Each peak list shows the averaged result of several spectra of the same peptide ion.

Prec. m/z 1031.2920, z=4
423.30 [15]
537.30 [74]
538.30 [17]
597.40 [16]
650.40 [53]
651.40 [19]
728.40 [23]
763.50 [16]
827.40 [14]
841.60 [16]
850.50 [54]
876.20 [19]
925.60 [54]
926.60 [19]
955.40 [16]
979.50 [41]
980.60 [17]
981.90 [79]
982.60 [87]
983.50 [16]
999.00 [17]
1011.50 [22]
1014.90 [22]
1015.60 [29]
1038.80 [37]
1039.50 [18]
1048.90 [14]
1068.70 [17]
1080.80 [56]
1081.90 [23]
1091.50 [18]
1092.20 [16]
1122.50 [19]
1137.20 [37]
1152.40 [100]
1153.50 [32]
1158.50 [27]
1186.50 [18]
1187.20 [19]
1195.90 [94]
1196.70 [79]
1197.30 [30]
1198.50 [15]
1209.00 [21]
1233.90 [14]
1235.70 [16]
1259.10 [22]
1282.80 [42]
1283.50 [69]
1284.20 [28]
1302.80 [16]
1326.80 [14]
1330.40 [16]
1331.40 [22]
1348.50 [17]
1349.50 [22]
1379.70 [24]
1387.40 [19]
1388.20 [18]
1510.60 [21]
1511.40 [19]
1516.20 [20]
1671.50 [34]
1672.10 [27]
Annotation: 423.30 = y(3) +FEK | 537.30 = y(4) +N | 650.40 = y(5) +I | 763.50 = y(6) +I | 850.50 = y(7) +S | 979.50 = y(8) +E | 1080.80 = y(19)^2 | 1137.20 = y(20)^2 +L | 728.40 = b(6) | 876.20 = b(16)^2 | 925.60 = b(17)^2 +V | 981.90 = b(18)^2 +L | 1038.80 = b(19)^2 +L | 1259.10 = b(23)^2 | 1387.40 = b(26)^2 +SGL | 1516.20 = b(28)^2 +EQ | 597.40 = b(5)-H2O | 1671.50 = b(31)-H2O^2 | 538.30 = y(4) isotope | 651.40 = y(5) isotope | 980.60 = y(8) isotope
Top candidate: MKILELPFASGTMSMLVLLPDEVSGLEQLESIINFEK
Match probability: 99%
Monoisotopic mass: 4121.1390 Da
Bonds covered: 14 of 36
Species: Gallus gallus
Order taken from the database: M1-L6, P7-L16, P20-V23, S24-L26, E27-Q28, F35-K37

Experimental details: The sample under study is from Gallus gallus. Fragmentation: CID. Low-resolution MS/MS; allow 0.5 m/z on fragment masses.